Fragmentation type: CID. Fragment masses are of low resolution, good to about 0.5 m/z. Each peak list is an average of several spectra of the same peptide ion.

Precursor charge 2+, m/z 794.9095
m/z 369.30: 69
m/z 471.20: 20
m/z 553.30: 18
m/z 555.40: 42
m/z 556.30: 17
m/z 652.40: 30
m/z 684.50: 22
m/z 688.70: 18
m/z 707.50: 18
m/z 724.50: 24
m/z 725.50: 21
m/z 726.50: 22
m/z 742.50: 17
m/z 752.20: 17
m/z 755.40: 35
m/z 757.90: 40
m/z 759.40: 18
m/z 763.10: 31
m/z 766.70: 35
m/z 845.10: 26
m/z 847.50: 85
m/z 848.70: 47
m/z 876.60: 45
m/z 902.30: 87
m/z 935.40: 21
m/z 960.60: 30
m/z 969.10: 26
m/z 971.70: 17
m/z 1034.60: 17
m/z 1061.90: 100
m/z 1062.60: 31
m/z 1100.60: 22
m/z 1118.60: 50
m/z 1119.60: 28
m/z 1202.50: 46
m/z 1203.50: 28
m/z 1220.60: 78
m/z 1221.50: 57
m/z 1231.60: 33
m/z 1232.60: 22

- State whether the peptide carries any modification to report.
  No, there is none to report.

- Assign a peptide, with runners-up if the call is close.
  GSNVLGTIYEWPPR [99%]

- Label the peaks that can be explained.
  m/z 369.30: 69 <y3>
m/z 471.20: 20 <b5>
m/z 553.30: 18 <unassigned>
m/z 555.40: 42 <y4>
m/z 556.30: 17 <y4 M+1>
m/z 652.40: 30 <unassigned>
m/z 684.50: 22 <y5>
m/z 688.70: 18 <unassigned>
m/z 707.50: 18 <unassigned>
m/z 724.50: 24 <b8-H2O>
m/z 725.50: 21 <unassigned>
m/z 726.50: 22 <unassigned>
m/z 742.50: 17 <b8>
m/z 752.20: 17 <unassigned>
m/z 755.40: 35 <unassigned>
m/z 757.90: 40 <unassigned>
m/z 759.40: 18 <unassigned>
m/z 763.10: 31 <unassigned>
m/z 766.70: 35 <y13²⁺>
m/z 845.10: 26 <unassigned>
m/z 847.50: 85 <y6>
m/z 848.70: 47 <unassigned>
m/z 876.60: 45 <unassigned>
m/z 902.30: 87 <unassigned>
m/z 935.40: 21 <unassigned>
m/z 960.60: 30 <y7>
m/z 969.10: 26 <unassigned>
m/z 971.70: 17 <unassigned>
m/z 1034.60: 17 <b10>
m/z 1061.90: 100 <unassigned>
m/z 1062.60: 31 <unassigned>
m/z 1100.60: 22 <y9-H2O>
m/z 1118.60: 50 <y9>
m/z 1119.60: 28 <y9 M+1>
m/z 1202.50: 46 <unassigned>
m/z 1203.50: 28 <unassigned>
m/z 1220.60: 78 <b11>
m/z 1221.50: 57 <b11 M+1>
m/z 1231.60: 33 <y10>
m/z 1232.60: 22 <y10 M+1>

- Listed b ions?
  b5, b8, b10 and b11.